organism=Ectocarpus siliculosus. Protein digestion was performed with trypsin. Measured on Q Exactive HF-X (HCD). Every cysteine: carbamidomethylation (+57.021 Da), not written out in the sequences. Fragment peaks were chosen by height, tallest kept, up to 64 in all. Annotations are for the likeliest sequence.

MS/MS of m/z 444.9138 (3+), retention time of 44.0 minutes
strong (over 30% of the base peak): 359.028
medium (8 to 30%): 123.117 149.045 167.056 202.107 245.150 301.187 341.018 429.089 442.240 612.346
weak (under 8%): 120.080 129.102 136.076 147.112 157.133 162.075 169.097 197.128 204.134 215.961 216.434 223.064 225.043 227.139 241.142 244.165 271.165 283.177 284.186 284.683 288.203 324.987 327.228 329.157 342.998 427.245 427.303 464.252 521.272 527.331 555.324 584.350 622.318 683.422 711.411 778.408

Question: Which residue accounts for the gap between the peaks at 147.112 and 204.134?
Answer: The spacing comes out at 57.022. That corresponds to glycine (G), residue mass 57.021.

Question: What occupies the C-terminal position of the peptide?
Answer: It is lysine (K).

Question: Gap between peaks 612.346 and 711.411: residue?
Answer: Gap: 99.065 | Match: valine (V) | Residue mass: 99.068

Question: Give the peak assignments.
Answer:
147.112: y1 +K
204.134: y2 +G
301.187: y3 +P
464.252: y4 +Y
521.272: y5 +G
622.318: y6 +T
778.408: y8 +GV
329.157: b3 +RGD
442.240: b4 +L
555.324: b5 +I
612.346: b6 +G
711.411: b7 +V
129.102: y1-H2O
283.177: y3-H2O
527.331: a5
584.350: a6
683.422: a7
136.076: Y immonium

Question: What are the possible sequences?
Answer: RGDLIGVTGYPGK - 99%

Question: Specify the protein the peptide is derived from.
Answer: Lysine--tRNA ligase (Esi_0392_0007, D8LM77), residues 165 to 177.